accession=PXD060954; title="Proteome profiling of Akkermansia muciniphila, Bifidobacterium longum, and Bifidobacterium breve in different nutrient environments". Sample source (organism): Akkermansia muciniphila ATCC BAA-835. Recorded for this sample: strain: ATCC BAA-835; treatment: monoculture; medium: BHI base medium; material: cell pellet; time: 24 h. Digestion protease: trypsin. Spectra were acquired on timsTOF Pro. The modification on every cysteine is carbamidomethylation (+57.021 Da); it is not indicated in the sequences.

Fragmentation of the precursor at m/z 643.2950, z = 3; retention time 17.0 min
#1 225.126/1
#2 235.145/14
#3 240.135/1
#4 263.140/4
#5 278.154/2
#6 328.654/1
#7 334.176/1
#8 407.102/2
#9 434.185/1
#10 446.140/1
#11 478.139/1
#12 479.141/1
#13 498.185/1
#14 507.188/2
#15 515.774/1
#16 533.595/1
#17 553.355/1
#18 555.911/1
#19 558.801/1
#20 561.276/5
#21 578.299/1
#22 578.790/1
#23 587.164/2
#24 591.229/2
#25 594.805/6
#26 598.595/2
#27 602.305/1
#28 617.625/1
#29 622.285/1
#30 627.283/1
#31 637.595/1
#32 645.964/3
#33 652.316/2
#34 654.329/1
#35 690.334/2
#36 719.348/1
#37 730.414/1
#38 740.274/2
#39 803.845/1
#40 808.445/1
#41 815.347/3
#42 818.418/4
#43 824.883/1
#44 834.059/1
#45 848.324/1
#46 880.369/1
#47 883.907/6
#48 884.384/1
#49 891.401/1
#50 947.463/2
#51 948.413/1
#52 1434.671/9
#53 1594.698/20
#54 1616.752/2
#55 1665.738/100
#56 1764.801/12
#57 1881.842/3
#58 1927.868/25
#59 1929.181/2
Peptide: YVACMDLQEKEPWMK - 0.99
Monoisotopic mass: 1926.8678 Da
Intensity explained: 78%
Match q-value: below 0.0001
Source protein: Transcriptional regulator, TetR family (Amuc_0377, B2UNA4)
Taxon: Akkermansia muciniphila
Measured neutral mass: 1926.863 Da
Order not shown by the fragments: L7-Q8, P12-W13
Peaks accounted for: y13 1665.738, prec 1927.868, y12 1594.698, a2 235.145, y14 1764.801, y11 1434.671, y9++ 594.805, y4 561.276, b2 263.140, y6 818.418, y10++ 652.316, y5 690.334, internal-CMD 407.102, y7 947.463, b6 740.274, y2 278.154, internal-ACMD 478.139, b3 334.176, b14++ 891.401